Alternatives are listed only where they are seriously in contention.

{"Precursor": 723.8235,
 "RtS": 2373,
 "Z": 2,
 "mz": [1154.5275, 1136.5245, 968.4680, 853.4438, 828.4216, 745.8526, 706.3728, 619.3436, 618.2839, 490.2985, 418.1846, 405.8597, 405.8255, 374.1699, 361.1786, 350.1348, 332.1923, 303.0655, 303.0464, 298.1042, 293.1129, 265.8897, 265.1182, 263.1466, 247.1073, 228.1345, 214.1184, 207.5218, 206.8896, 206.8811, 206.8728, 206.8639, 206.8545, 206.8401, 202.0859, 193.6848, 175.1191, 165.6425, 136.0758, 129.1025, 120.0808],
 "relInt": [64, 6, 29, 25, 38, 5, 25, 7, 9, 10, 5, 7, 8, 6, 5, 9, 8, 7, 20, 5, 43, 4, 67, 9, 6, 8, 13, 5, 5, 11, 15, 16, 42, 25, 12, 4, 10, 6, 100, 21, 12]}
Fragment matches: 175.1191 y1 +R; 490.2985 y4 +TLT; 619.3436 y5 +E; 706.3728 y6 +S; 853.4438 y7 +F; 968.4680 y8 +D; 1154.5275 y10 +GE; 293.1129 b2 +YE; 350.1348 b3 +G; 1136.5245 y10-H2O; 265.1182 a2; 120.0808 imm F; 136.0758 imm Y
Possible identities:
1. YEGEDFSETLTR	very strong, 99%
Modifications: none
Theoretical neutral mass: 1445.6311 Da
Matched intensity: 55%
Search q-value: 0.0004
Termini: one end was not made by the enzyme

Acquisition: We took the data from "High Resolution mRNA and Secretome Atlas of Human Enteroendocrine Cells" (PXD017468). Biological source: Homo sapiens. Human gut organoids were induced to form enteroendocrine cells by transient NEUROG3 expression to map the hormones and peptides these cells secrete. Conditioned media from forskolin-stimulated organoids were split by a 10 kDa filter, and the endogenous peptide filtrate was analysed by LC-MS. Ileal enteroendocrine organoid secretomes are compared with control organoids in triplicate. Sample conditions: material: organoid conditioned medium; treatment: forskolin; dose: 10 µM; time: 24 h secretion after 5 days differentiation; extract: 10 kDa filtrate, endogenous peptides. Peptides were generated by digestion with trypsin. Fragmentation: HCD; instrument: Q Exactive HF.